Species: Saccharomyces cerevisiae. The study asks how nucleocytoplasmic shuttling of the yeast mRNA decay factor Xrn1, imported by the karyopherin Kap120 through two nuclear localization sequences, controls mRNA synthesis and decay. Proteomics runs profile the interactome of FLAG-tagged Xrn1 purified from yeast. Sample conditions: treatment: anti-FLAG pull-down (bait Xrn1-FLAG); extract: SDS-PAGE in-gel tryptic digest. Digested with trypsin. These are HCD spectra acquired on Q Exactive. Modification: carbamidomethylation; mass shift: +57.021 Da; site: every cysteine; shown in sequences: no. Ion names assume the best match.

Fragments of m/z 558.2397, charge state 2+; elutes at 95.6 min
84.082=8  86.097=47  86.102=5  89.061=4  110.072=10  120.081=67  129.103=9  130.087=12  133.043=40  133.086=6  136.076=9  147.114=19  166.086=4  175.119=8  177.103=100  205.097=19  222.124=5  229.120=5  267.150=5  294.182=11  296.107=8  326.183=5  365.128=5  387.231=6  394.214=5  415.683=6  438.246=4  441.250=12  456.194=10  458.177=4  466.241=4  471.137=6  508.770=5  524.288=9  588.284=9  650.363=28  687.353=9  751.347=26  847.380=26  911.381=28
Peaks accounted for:
m/z 147.114: y1 +K
m/z 294.182: y2 +F
m/z 441.250: y3 +F
m/z 588.284: y4 +M(ox)
m/z 751.347: y5 +Y
m/z 911.381: y6 +C
m/z 456.194: y6²⁺
m/z 205.097: b2 +GF
m/z 365.128: b3 +C
m/z 129.103: y1-H2O
m/z 130.087: y1-NH3
m/z 524.288: y4-CH4SO
m/z 687.353: y5-CH4SO
m/z 847.380: y6-CH4SO
m/z 177.103: a2
m/z 458.177: internal YM(ox)F
m/z 471.137: internal CYM(ox)
m/z 84.082: immonium K-NH3
m/z 120.081: immonium F
m/z 133.043: immonium C(cam)
m/z 136.076: immonium Y
Assignment: GFCYM(ox)FFK (firm)
Modifications: oxidation on M5; Chemical formula: C54H70N10O12S2; Monoisotopic mass: 1114.4616 Da; Explained intensity: 72%; Cleavages seen: 6 of 7; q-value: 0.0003; Source protein: Nucleolar protein 13 (NOP13, P53883); Position in protein: 184-191; Species: Saccharomyces cerevisiae; Observed mass: 1114.465 Da